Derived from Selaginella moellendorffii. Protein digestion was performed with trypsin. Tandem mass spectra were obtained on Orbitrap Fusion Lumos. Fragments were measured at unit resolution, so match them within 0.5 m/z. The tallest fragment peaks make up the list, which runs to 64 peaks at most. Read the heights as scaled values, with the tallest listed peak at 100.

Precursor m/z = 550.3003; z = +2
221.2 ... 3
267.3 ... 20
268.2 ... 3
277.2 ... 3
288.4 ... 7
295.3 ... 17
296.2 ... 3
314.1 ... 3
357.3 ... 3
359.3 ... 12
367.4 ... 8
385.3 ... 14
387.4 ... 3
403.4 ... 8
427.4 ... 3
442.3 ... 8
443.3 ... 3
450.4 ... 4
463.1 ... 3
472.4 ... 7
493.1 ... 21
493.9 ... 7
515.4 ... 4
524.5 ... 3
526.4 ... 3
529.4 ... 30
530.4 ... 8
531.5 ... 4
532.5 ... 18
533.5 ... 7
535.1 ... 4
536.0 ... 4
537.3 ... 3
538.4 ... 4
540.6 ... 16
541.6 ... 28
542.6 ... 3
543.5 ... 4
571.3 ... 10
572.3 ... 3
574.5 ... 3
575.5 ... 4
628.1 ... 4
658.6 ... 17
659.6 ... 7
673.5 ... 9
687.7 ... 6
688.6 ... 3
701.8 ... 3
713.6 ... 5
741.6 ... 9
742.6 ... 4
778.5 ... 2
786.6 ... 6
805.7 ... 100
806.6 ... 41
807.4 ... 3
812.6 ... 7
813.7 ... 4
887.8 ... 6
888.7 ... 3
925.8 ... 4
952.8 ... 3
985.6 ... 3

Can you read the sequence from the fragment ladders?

Precursor neutral mass is 1098.586 Da (m/z 550.3003, charge state 2+).

For the y series, read from the C-terminus and start from water plus a proton (19.018):
y2 288.4: +269.4 = a gap (could be L/I + R, in either order)
y3 359.3: +70.9 = A
y4 472.4: +113.1 = L/I
y5 529.4: +57.0 = G
y6 658.6: +129.2 = E
y7 805.7: +147.1 = F
From the last y ion up to MH+: 293.9 = a gap (could be F + F, or F + M(+15.99), or M + Y, or M(+15.99) + M(+15.99), in either order)

b ladder from the N-terminus, baseline proton = 1.007:
b2 295.3: +294.3 = a gap (could be F + F, or F + M(+15.99), or M + Y, or M(+15.99) + M(+15.99), in either order)
b3 442.3: +147.0 = F
b4 571.3: +129.0 = E
b6 741.6: +170.3 = a gap (could be A + V, or G + L/I, in either order)
b7 812.6: +71.0 = A
b8 925.8: +113.2 = L/I
The last b ion falls 155.8 short of MH+ minus water, which corresponds to R

From these steps alone: [gap 294.3]FEGLALR. L stands for leucine or isoleucine, which have the same mass.

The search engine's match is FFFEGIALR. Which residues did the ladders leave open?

294.3 = FF (calculated 294.137)
Peptide mass: 1098.586 Da (calculated).

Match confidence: 99%
Assignments: 805.7 (y7); 806.6 (y7 13C); 529.4 (y5); 541.6 (precursor-18^2); 267.3 (a2); 295.3 (b2); 658.6 (y6); 359.3 (y3); 571.3 (b4); 741.6 (b6); 530.4 (y5 13C); 442.3 (b3); 288.4 (y2); 659.6 (y6 13C); 812.6 (b7); 472.4 (y4); 813.7 (b7 13C); 925.8 (b8); 742.6 (b6 13C); 443.3 (b3 13C); 277.2 (b2-18); 572.3 (b4 13C)